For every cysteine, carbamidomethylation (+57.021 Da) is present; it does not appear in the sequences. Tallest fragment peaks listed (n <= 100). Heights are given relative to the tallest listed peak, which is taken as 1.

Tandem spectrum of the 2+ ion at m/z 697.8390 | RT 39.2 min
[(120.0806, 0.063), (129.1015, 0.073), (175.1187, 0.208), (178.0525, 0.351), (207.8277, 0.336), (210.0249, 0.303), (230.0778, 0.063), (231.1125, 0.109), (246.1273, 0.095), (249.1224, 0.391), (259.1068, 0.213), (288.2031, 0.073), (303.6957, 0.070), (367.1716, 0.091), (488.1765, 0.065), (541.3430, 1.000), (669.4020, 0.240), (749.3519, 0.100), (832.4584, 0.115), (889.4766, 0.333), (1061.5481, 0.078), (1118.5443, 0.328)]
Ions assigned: [(175.1187, "y1"), (288.2031, "y2"), (541.3430, "y5"), (669.4020, "y6"), (832.4584, "y7"), (889.4766, "y8"), (1061.5481, "y10"), (1118.5443, "y11"), (259.1068, "b2-H2O"), (488.1765, "b5-H2O"), (249.1224, "a2"), (230.0778, "int. GGD"), (120.0806, "Imm-F")]
Ranked matches:
- EFGGDGYQPGVLR [0.99]
Elemental formula: C62H91N17O20
Calculated monoisotopic mass: 1393.6626 Da
Mass error: +0.6 ppm
Intensity explained: 67%
Backbone bonds with an ion: 8 of 12
Source protein: Glutamyl-tRNA(Gln) amidotransferase subunit A (gatA, A0A9R0NT75)
Position in protein: 272-284
Taxon: Amycolatopsis mediterranei

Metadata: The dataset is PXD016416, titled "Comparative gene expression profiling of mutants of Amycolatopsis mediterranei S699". Species of origin: Amycolatopsis mediterranei S699. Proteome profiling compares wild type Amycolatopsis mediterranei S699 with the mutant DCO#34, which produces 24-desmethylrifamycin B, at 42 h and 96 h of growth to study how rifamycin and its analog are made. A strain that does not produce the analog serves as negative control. Recorded for this sample: material: cells. The peptides come from proteins digested with trypsin. The data come from Q Exactive.